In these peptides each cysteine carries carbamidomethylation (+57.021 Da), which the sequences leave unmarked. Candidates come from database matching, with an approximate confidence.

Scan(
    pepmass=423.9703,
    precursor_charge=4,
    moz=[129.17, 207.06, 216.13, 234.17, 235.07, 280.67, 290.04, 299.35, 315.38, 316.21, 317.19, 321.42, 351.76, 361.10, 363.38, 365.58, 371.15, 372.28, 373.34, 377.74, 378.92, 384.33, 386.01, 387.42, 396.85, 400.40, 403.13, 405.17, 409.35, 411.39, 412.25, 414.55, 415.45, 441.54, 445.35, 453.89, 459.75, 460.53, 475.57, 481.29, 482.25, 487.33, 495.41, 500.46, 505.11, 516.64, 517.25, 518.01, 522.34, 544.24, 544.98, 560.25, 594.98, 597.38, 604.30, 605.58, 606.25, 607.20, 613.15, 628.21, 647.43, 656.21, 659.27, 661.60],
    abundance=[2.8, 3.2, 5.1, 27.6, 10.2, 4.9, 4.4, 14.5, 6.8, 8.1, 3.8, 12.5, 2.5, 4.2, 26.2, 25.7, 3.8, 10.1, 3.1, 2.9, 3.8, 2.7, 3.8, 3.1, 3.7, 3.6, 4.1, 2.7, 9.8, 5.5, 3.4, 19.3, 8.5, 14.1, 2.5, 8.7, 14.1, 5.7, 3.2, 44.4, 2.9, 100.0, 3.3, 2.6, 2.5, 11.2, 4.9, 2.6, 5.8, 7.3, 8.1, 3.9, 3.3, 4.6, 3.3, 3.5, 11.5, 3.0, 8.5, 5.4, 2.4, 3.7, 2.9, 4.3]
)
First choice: YAHPHPTVAVDRDSK, probability 99%
Calculated monoisotopic mass: 1691.8380 Da
Matched intensity: 21%
Bond coverage: 5 of 14
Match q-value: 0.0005
Source protein: Zinc finger CCCH domain-containing protein 28 (Os04g0438700, Q0JD07)
Protein positions: 126-140
Taxon: Oryza sativa
Neutral mass: 1691.852 Da
Order taken from the database: Y1-H3, P6-D13
Assigned peaks: y2+ = 234.17, y10+++ = 363.38, y12+++ = 441.54, b5+ = 606.25, b14+++ = 516.64, b3+ = 372.28, y11++ = 613.15, b3+ iso1 = 373.34, b5+ iso1 = 607.20

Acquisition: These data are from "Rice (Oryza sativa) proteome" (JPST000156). The origin of the sample is Oryza sativa. Conditions of this sample: material: undifferentiated cultured cells; extract: tryptic digest; fraction: IEF fraction 5. The proteins had been digested by trypsin. For these measurements the instrument was LTQ Orbitrap. The fragment scans are low resolution (about ±0.5 m/z).